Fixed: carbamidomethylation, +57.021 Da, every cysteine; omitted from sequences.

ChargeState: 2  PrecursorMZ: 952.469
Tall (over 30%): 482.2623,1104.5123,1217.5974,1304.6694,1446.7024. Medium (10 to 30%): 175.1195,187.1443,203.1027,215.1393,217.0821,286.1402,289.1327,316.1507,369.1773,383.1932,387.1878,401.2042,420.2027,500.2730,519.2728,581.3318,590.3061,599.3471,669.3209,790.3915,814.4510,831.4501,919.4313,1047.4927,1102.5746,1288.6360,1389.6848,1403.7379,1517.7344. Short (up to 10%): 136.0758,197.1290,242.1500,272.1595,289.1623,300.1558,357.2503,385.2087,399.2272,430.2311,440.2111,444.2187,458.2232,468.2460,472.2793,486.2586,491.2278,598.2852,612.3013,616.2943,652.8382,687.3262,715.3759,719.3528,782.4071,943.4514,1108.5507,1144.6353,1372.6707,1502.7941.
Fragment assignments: [(175.1195, "y1"), (217.0821, "b2"), (242.1500, "VAA internal"), (289.1623, "y2"), (300.1558, "EVA internal"), (316.1507, "b3"), (369.1773, "b4-H2O"), (387.1878, "b4"), (420.2027, "y3"), (430.2311, "a5"), (440.2111, "b5-H2O"), (458.2232, "b5"), (519.2728, "y4"), (590.3061, "y5"), (598.2852, "b7-H2O"), (616.2943, "b7"), (669.3209, "b8-H2O"), (687.3262, "b8"), (719.3528, "y6"), (782.4071, "b9-H2O"), (790.3915, "y7"), (919.4313, "y8"), (943.4514, "precursor-H2O²⁺"), (1047.4927, "y9"), (1104.5123, "y10"), (1217.5974, "y11"), (1288.6360, "y12"), (1372.6707, "y13-NH3"), (1389.6848, "y13"), (1446.7024, "y14"), (1517.7344, "y15")]
Top hit: SEVAAGTALGQEAEAVMNR (0.99)
Formula: C77H130N24O30S
Calculated monoisotopic mass: 1902.9105 Da
Explained intensity: 52%
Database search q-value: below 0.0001
Measured neutral mass: 1902.923 Da
Order not fixed by the main ion series: S1-E2
Probably mixed in: TIGEVVPVNYGALVCKPS, charge 2, m/z 952.01; its peaks: y2 203.1027, b2 215.1393, b3 272.1595, b4 401.2042, y4 491.2278, b5 500.2730, y10 1108.5507, y12 1304.6694, y13 1403.7379

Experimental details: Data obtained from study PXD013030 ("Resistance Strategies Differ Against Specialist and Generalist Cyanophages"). The study examines how naturally resistant marine Synechococcus cyanobacteria resist infection by specialist and generalist cyanophages, and whether resistance acts outside the cell (blocking entry) or inside it (arrest during infection). Proteomics was run on cyanobacterial cultures infected with cyanophages, plus an uninfected culture. The sample: organism: Synechococcus; treatment: cyanophage infection. Proteins were digested with trypsin. How were the spectra acquired? On Q Exactive, using HCD.